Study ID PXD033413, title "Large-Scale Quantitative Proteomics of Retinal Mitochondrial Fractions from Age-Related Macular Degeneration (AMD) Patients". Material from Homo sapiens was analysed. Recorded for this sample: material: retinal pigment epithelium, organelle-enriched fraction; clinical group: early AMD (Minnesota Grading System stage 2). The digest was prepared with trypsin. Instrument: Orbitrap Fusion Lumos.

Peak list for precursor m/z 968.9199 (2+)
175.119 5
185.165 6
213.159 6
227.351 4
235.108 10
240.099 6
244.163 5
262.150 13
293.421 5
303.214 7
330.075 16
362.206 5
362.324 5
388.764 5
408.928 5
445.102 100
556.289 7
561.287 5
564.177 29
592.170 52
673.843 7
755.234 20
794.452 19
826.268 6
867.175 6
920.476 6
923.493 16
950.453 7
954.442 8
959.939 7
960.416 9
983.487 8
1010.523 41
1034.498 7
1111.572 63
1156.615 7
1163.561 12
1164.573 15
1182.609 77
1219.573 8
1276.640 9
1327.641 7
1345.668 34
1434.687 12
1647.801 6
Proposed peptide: C[+39.9949]GEDFYATSETNYIRK (likely, 70%)
Observed mass: 1935.825 Da
Fragment annotation:
- 303.214: y2
- 794.452: y6
- 923.493: y7
- 1010.523: y8
- 1111.572: y9
- 556.289: y9 2+
- 1182.609: y10
- 1345.668: y11
- 330.075: b3
- 445.102: b4
- 592.170: b5
- 755.234: b6
- 826.268: b7
- 564.177: a5
- 960.416: p-NH3 2+
- 235.108: internal YA